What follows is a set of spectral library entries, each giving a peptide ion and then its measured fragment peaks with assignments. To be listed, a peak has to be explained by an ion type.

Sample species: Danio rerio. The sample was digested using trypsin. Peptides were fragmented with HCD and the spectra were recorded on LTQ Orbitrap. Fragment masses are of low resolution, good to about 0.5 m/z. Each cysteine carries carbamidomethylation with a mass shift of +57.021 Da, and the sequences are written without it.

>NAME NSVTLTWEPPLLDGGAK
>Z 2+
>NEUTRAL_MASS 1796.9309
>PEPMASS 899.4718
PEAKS
202.11	0.07 (b2)
275.29	0.08 (y3)
301.22	0.27 (b3)
384.25	0.09 (b4-H2O)
402.25	0.09 (b4)
429.30	0.10 (y5-H2O)
447.29	0.07 (y5)
487.21	0.11 (a5)
560.25	0.06 (y6)
616.25	0.09 (b6)
633.52	0.10 (y12-H2O 2+)
770.32	0.10 (y8)
849.49	0.09 (y9-H2O)
867.47	1.00 (y9)
868.59	0.42 (y9 iso1)
931.43	0.07 (b8)
978.46	0.11 (y10-H2O)
996.57	0.38 (y10)
997.53	0.08 (y10 iso1)
1182.58	0.34 (y11)
1183.62	0.24 (y11 iso1)
1265.56	0.06 (y12-H2O)
1283.64	0.34 (y12)
1284.62	0.17 (y12 iso1)
1396.83	0.08 (y13)
1397.72	0.07 (y13 iso1)
1497.72	0.10 (y14)
$$$$
Posterior probability: 99%

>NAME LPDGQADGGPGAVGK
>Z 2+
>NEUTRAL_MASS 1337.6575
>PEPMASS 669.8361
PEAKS
129.13	0.14 (y1-H2O)
186.09	0.15 (y2-H2O)
204.14	0.33 (y2)
511.24	0.21 (b5)
554.24	0.19 (a6)
613.38	1.00 (y14 2+)
642.45	0.32 (y8)
757.33	0.18 (y9)
811.32	0.07 (b9)
828.42	0.28 (y10)
1013.54	0.14 (y12)
1019.56	0.06 (b12-NH3)
1128.43	0.22 (y13)
1225.51	0.06 (y14)
$$$$
Posterior probability: 99%

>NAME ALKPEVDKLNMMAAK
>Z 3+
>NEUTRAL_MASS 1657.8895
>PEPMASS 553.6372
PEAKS
128.95	1.00 (y1-H2O)
147.07	0.15 (y1)
157.10	0.22 (a2 or b3 2+)
218.05	0.18 (y2)
289.06	0.08 (y3)
453.87	0.05 (y8 2+)
551.21	0.05 (y5)
665.42	0.12 (y6 or y12-NH3 2+)
673.84	0.12 (y12 2+)
778.46	0.09 (y7)
906.47	0.05 (y8)
907.66	0.04 (y8 iso1)
1021.55	0.04 (y9)
1022.44	0.02 (y9 iso1)
1120.71	0.05 (y10)
1249.69	0.03 (y11)
$$$$
Posterior probability: 99%